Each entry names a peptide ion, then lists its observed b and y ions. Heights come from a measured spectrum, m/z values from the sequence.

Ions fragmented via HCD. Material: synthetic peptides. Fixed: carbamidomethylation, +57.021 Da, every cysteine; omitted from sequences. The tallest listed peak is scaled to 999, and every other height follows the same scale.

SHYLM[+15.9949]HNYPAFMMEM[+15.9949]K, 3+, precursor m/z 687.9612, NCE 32
147.113 | 229 <y1>
212.099 | 8 <y3²⁺>
225.098 | 999 <b2>
294.148 | 209 <y2>
388.162 | 235 <b3>
393.174 | 95 <b6²⁺>
423.191 | 53 <y3>
450.195 | 652 <b7²⁺>
500.719 | 112 <y8²⁺>
501.246 | 142 <b4>
531.727 | 215 <b8²⁺>
554.231 | 102 <y4>
580.253 | 38 <b9²⁺>
582.250 | 27 <y9²⁺>
615.772 | 95 <b10²⁺>
648.281 | 88 <b5>
685.272 | 112 <y5>
689.306 | 76 <b11²⁺>
707.801 | 25 <y11²⁺>
754.826 | 39 <b12²⁺>
781.319 | 26 <y12²⁺>
785.340 | 70 <b6>
832.340 | 104 <y6>
837.861 | 18 <y13²⁺>
899.383 | 72 <b7>
919.393 | 59 <y14²⁺>
1000.430 | 312 <y8>
1062.446 | 61 <b8>
1163.493 | 52 <y9>
1277.536 | 18 <y10>

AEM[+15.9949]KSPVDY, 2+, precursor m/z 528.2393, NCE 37
182.081 | 999 <y1>
201.087 | 371 <b2>
282.128 | 24 <b5²⁺>
297.108 | 570 <y2>
330.655 | 96 <b6²⁺>
348.122 | 215 <b3>
380.189 | 5 <b7²⁺>
396.177 | 13 <y3>
437.702 | 5 <b8²⁺>
476.217 | 161 <b4>
493.229 | 165 <y4>
563.249 | 254 <b5>
580.261 | 56 <y5>
660.302 | 45 <b6>
708.356 | 45 <y6>
759.371 | 40 <b7>
855.392 | 23 <y7>
874.398 | 21 <b8>

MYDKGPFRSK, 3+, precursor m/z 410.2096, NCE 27
147.113 | 33 <y1>
234.145 | 12 <y2>
295.111 | 19 <b2>
317.687 | 26 <y5²⁺>
346.198 | 49 <y6²⁺>
390.246 | 18 <y3>
410.245 | 212 <y7²⁺>
467.759 | 297 <y8²⁺>
537.314 | 27 <y4>
549.291 | 999 <y9²⁺>
595.254 | 3 <b5>
634.367 | 102 <y5>
691.389 | 318 <y6>
819.484 | 33 <y7>
934.510 | 12 <y8>

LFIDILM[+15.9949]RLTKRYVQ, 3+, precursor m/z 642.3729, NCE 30
147.076 | 121 <y1>
261.160 | 341 <b2>
489.271 | 36 <b4>
532.322 | 17 <y8²⁺>
605.840 | 38 <y9²⁺>
662.382 | 100 <y10²⁺>
718.924 | 133 <y11²⁺>
776.437 | 444 <y12²⁺>
832.979 | 999 <y13²⁺>
890.021 | 28 <b14²⁺>
906.514 | 271 <y14²⁺>

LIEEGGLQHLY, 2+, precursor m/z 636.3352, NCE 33
182.081 | 259 <y1>
227.175 | 742 <b2>
295.165 | 92 <y2>
356.218 | 166 <b3>
432.224 | 562 <y3>
485.261 | 39 <b4>
489.256 | 35 <b9²⁺>
542.282 | 79 <b5>
560.283 | 151 <y4>
599.304 | 25 <b6>
673.367 | 81 <y5>
730.388 | 110 <y6>
787.410 | 553 <y7>
916.452 | 441 <y8>
977.505 | 80 <b9>
1045.495 | 999 <y9>
1090.589 | 34 <b10>
1158.579 | 160 <y10>

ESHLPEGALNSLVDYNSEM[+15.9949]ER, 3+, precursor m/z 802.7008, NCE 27
175.119 | 69 <y1>
217.082 | 28 <b2>
304.162 | 43 <y2>
354.141 | 108 <b3>
411.193 | 27 <b8²⁺>
451.197 | 97 <y3>
467.225 | 177 <b4>
467.735 | 66 <b9²⁺>
472.693 | 62 <y7²⁺>
524.757 | 113 <b10²⁺>
568.273 | 477 <b11²⁺>
580.240 | 127 <y4>
624.815 | 92 <b12²⁺>
667.272 | 267 <y5>
674.349 | 80 <b13²⁺>
693.320 | 69 <b6>
731.862 | 50 <b14²⁺>
750.342 | 24 <b7>
781.315 | 477 <y6>
821.379 | 240 <b8>
934.463 | 235 <b9>
944.378 | 376 <y7>
970.439 | 38 <y17²⁺>
1048.506 | 92 <b10>
1059.405 | 999 <y8>
1095.510 | 70 <y19²⁺>
1135.538 | 219 <b11>
1158.473 | 681 <y9>
1248.622 | 134 <b12>
1347.690 | 44 <b13>
1358.589 | 55 <y11>
1462.717 | 25 <b14>

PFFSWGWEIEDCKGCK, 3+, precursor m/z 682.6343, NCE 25
147.113 | 41 <y1>
245.128 | 569 <b2>
307.143 | 21 <y2>
326.649 | 87 <y5²⁺>
364.165 | 59 <y3>
384.162 | 29 <y6²⁺>
392.197 | 149 <b3>
448.684 | 42 <y7²⁺>
479.229 | 70 <b4>
492.260 | 24 <y4>
505.226 | 138 <y8²⁺>
652.291 | 89 <y5>
662.787 | 54 <y10²⁺>
691.297 | 262 <y11²⁺>
767.317 | 106 <y6>
784.337 | 213 <y12²⁺>
827.853 | 379 <y13²⁺>
896.360 | 172 <y7>
901.387 | 999 <y14²⁺>
908.409 | 58 <b7>
974.921 | 348 <y15²⁺>
1009.444 | 119 <y8>
1037.452 | 82 <b8>
1138.487 | 58 <y9>
1150.536 | 22 <b9>
1381.588 | 30 <y11>
1394.605 | 17 <b11>

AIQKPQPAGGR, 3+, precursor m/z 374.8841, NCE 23
175.119 | 396 <y1>
185.128 | 407 <b2>
229.130 | 202 <y5²⁺>
289.162 | 93 <y3>
360.199 | 76 <y4>
405.733 | 282 <y8²⁺>
457.252 | 399 <y5>
469.762 | 999 <y9²⁺>
682.363 | 579 <y7>

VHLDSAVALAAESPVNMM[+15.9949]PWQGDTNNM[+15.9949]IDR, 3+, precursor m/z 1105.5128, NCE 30
175.119 | 351 <y1>
237.135 | 348 <b2>
290.146 | 103 <y2>
350.219 | 184 <b3>
397.214 | 102 <b8²⁺>
403.230 | 63 <y3>
453.756 | 172 <b9²⁺>
465.246 | 166 <b4>
489.274 | 154 <b10²⁺>
524.793 | 90 <b11²⁺>
590.257 | 80 <y10²⁺>
623.315 | 387 <b6>
664.308 | 92 <y5>
683.296 | 60 <y11²⁺>
722.383 | 568 <b7>
731.823 | 490 <y12²⁺>
778.351 | 111 <y6>
793.420 | 716 <b8>
805.340 | 71 <y13²⁺>
853.433 | 230 <b17²⁺>
879.399 | 304 <y7>
906.504 | 770 <b9>
977.541 | 577 <b10>
994.426 | 195 <y8>
1025.943 | 132 <y17²⁺>
1048.579 | 320 <b11>
1051.447 | 654 <y9>
1177.621 | 327 <b12>
1179.506 | 300 <y10>
1264.653 | 378 <b13>
1346.612 | 64 <y24²⁺>
1460.774 | 98 <b15>
1462.638 | 999 <y12>
1852.893 | 91 <b18>

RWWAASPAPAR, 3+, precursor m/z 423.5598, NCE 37
172.108 | 90 <y3²⁺>
175.119 | 874 <y1>
246.156 | 99 <y2>
256.153 | 175 <y5²⁺>
343.209 | 999 <y3>
414.246 | 490 <y4>
511.299 | 989 <y5>
529.267 | 259 <b3>
598.331 | 207 <y6>
600.304 | 666 <b4>
669.368 | 37 <y7>
671.341 | 377 <b5>
758.373 | 116 <b6>

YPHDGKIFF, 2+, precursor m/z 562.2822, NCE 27
166.086 | 107 <y1>
261.123 | 57 <b2>
313.155 | 156 <y2>
398.182 | 27 <b3>
406.208 | 9 <b7²⁺>
426.239 | 8 <y3>
432.224 | 999 <y7²⁺>
479.743 | 112 <b8²⁺>
480.751 | 273 <y8²⁺>
513.209 | 14 <b4>
611.355 | 30 <y5>
726.382 | 62 <y6>
811.410 | 47 <b7>
863.441 | 115 <y7>
958.478 | 24 <b8>
960.494 | 11 <y8>